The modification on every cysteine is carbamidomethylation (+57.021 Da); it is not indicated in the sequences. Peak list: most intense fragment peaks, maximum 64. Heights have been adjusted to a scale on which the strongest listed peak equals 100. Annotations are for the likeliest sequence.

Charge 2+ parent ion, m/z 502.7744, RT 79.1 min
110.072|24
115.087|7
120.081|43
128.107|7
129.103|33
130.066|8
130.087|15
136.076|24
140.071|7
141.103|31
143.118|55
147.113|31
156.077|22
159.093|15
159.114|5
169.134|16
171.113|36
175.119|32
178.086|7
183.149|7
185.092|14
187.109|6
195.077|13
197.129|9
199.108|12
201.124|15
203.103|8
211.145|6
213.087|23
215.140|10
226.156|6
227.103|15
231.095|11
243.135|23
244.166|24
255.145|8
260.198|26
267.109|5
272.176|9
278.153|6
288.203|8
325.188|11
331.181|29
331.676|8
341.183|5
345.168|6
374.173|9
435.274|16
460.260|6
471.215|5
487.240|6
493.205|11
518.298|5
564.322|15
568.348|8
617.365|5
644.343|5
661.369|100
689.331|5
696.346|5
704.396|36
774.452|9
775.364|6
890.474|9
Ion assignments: y1+ +R = 175.119 | y2+ +I = 288.203 | y3+ +F = 435.274 | y4+ +E = 564.322 | y5+ +P = 661.369 | y6+ +I = 774.452 | b2+ +ET = 231.095 | y5-NH3+ = 644.343 | b2-H2O+ = 213.087 | a2+ = 203.103 | internal-PEF = 374.173 | imm. F = 120.081
Sequence: ETIPEFIR, probability 99%
Formula: C46H73N11O14
Calculated mass: 1003.5338 Da
Matched intensity: 28%
Cleavages seen: 6 of 7
Observed mass: 1003.534 Da
Residues whose order the peaks leave open: E1-T2

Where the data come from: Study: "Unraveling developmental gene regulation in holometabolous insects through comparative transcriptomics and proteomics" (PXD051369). The sample under study is from Bombyx mori. Sample details: material: whole animal; time: pupa, day 3 post-pupation; stage: pupa. Digest: trypsin. Acquired on Orbitrap Exploris 480 with HCD.